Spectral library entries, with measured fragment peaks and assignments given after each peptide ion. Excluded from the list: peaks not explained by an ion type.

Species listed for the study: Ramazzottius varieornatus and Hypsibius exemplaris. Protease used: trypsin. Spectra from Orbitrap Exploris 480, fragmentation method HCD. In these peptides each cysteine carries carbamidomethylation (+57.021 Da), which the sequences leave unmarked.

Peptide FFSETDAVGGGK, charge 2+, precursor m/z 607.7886
129.103	9	y1-H2O
147.114	5	y1
217.082	6	internal SE
261.156	8	y3
267.150	97	a2
295.144	13	b2
318.177	37	y4
417.249	12	y5
451.713	5	y10-H2O++
488.285	14	y6
525.253	5	y11-H2O++
603.312	11	y7
704.361	26	y8
833.400	14	y9
902.422	11	y10-H2O
920.433	100	y10
1067.512	13	y11
Posterior probability: 0.99

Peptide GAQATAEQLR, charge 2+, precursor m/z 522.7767
129.066	38	b2
175.119	25	y1
257.125	37	b3
328.162	8	b4
416.261	15	y3
449.745	34	y8-H2O++
545.306	26	y4
616.339	38	y5
717.390	82	y6
770.422	13	y7-H2O
788.427	100	y7
899.457	22	y8-NH3
Posterior probability: 0.99

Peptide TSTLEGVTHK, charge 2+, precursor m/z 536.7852
129.102	6	y1-H2O
130.086	7	y1-NH3
147.113	11	y1
161.092	52	a2
171.077	15	b2-H2O
187.144	30	internal TL-CO
189.087	39	b2
197.129	7	internal TL-H2O
215.139	17	internal TL
272.124	40	b3-H2O
284.172	24	y2
290.134	13	b3
385.217	26	y3
433.741	23	y8-H2O++
442.744	13	y8++
486.263	16	y9++
541.308	57	y5
652.341	23	y6-H2O
670.352	100	y6
783.435	57	y7
866.466	8	y8-H2O
884.484	62	y8
953.505	6	y9-H2O
971.516	13	y9
Posterior probability: 0.99

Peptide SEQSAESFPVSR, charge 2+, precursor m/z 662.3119
189.087	51	a2
217.083	44	b2
345.139	38	b3
458.272	68	y4
692.369	79	y6
821.415	54	y7
892.450	100	y8
979.481	97	y9
Posterior probability: 0.99

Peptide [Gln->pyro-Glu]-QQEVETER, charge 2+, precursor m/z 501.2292
175.119	31	y1
212.103	24	a2
223.072	7	b2-NH3
240.098	76	b2
287.133	6	y2-NH3
304.162	18	y2
341.146	10	a3
352.114	19	b3-NH3
369.140	58	b3
405.213	49	y3
516.241	28	y4-H2O
534.253	100	y4
633.320	58	y5
744.360	12	y6-H2O
762.366	36	y6
Posterior probability: 0.99